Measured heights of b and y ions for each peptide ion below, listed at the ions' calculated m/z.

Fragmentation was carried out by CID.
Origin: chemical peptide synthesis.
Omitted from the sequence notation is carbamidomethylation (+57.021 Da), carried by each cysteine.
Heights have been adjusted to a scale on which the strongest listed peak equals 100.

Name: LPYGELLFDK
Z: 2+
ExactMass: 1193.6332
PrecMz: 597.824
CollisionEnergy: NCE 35
mz: [541.282, 984.504, 821.440, 492.755, 1081.556, 409.208, 1048.535, 522.292, 635.376, 786.440, 211.144, 560.271, 673.356, 764.419, 262.140, 374.207, 933.508]
abundance: [100, 28, 18, 11, 8, 5, 5, 4, 4, 4, 3, 3, 3, 3, 2, 2, 2]
assignment: ["y9++", "y8+", "y7+", "y8++", "y9+", "y3+", "b9+", "y4+", "y5+", "b7+", "b2+", "b5+", "b6+", "y6+", "y2+", "b3+", "b8+"]

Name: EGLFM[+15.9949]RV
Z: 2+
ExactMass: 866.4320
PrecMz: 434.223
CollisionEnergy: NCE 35
mz: [421.223, 274.187, 568.291, 284.649, 341.191, 375.684, 750.360, 300.155, 187.071, 681.375, 369.702, 594.259]
abundance: [100, 62, 56, 41, 26, 25, 21, 7, 6, 5, 3, 2]
assignment: ["y3+", "y2+", "y4+", "y4++", "y5++", "b6++", "b6+", "b3+", "b2+", "y5+", "y6++", "b5+"]

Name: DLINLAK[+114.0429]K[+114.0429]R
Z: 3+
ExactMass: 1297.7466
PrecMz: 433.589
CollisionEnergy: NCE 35
mz: [535.825, 479.283, 229.118, 422.262, 365.720, 330.201, 342.202, 417.257, 592.367]
abundance: [100, 19, 11, 6, 5, 3, 2, 1, 1]
assignment: ["y7++", "y6++", "b2+", "y5++", "y4++", "y3++", "b3+", "y2+", "y8++"]

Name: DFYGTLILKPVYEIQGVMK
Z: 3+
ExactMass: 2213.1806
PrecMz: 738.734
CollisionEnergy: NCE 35
mz: [976.550, 646.358, 582.310, 895.018, 702.900, 967.492, 759.442, 923.487, 484.250, 1163.613, 675.386, 815.984, 969.025, 1051.582, 810.403, 697.319, 434.243, 263.103, 705.887, 866.508, 426.166, 624.355, 562.302, 826.950, 584.235, 804.428, 483.187, 526.295, 770.408, 919.490, 1034.545, 1066.560, 574.821, 1247.703, 278.153, 377.222, 533.784, 1050.084, 402.718, 338.197]
abundance: [100, 76, 74, 67, 61, 54, 51, 39, 29, 25, 24, 24, 24, 24, 22, 21, 20, 16, 16, 16, 15, 15, 14, 12, 11, 11, 10, 10, 10, 8, 8, 8, 5, 5, 4, 4, 4, 4, 2, 1]
assignment: ["y17++", "y11++", "y10++", "y16++", "y12++", "y8+", "y13++", "b8+", "y8++", "y10+", "y6+", "y14++", "b17++", "b9+", "b7+", "b6+", "y4+", "b2+", "b12++", "y15++", "b3+", "b11++", "y5+", "b14++", "b5+", "y7+", "b4+", "b9++", "b13++", "b16++", "b18++", "y9+", "b10++", "b11+", "y2+", "y3+", "y9++", "y18++", "y7++", "y6++"]

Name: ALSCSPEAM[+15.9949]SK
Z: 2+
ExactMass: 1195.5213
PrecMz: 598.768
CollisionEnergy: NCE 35
mz: [506.707, 678.313, 765.345, 1012.407, 925.375, 452.217, 519.223, 581.260, 463.191, 563.249, 272.160, 963.391, 381.180, 816.356, 185.128, 234.145, 432.191, 745.319, 1050.423, 339.660]
abundance: [100, 59, 48, 35, 17, 13, 11, 11, 8, 8, 7, 6, 5, 5, 4, 4, 4, 3, 2, 1]
assignment: ["y9++", "y6+", "y7+", "y9+", "y8+", "y4+", "b5+", "y5+", "y8++", "y10++", "b3+", "b9+", "y3+", "b8+", "b2+", "y2+", "b4+", "b7+", "b10+", "y6++"]

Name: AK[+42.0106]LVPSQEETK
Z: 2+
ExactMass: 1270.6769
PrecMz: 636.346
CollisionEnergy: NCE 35
mz: [818.389, 355.234, 454.302, 917.457, 1030.542, 242.150, 383.727, 600.827, 721.336, 1024.531, 448.248, 506.246, 1125.579]
abundance: [100, 42, 38, 34, 33, 20, 2, 2, 2, 2, 1, 1, 1]
assignment: ["y7+", "b3+", "b4+", "y8+", "y9+", "b2+", "b7++", "y10++", "y6+", "b9+", "b8++", "y4+", "b10+"]